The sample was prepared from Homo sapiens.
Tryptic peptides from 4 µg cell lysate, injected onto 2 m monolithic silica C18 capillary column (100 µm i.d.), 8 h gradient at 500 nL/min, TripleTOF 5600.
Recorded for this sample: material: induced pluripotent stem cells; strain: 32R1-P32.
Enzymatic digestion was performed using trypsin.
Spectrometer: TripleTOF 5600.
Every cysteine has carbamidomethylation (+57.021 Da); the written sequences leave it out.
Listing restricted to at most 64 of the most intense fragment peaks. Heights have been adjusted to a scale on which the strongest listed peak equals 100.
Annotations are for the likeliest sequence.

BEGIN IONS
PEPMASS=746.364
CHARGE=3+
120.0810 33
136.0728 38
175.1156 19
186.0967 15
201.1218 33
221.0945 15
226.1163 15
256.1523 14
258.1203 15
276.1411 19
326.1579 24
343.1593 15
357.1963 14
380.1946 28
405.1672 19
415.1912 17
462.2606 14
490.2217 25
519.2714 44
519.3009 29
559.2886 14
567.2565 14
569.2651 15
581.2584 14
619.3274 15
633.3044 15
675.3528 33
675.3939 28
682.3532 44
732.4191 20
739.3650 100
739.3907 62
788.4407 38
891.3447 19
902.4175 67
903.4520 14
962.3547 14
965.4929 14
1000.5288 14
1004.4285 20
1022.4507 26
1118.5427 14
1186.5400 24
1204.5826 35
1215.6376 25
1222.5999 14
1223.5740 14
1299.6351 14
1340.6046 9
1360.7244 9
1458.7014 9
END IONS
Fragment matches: y(1) 175.12, y(4) 462.26, y(6) 682.35, y(7) 739.37, y(8) 902.42, y(11) 1215.64, b(9) 1022.45, b(11) 1222.60, b(8)-18 891.34, b(9)-18 1004.43, b(11)-18 1204.58, imm. Y 136.07
Proposed sequence: EGDMPIHELLSLYGYGSTVR, probability 90%
Modified residues: none | Molecular formula: C99H153N25O32S | From protein: Mesoderm induction early response protein 1 (MIER1, Q8N108) | Residues: 61-80 | Order not fixed by the main ion series: E1-L9, L10-S11, Y15-G16, S17-V19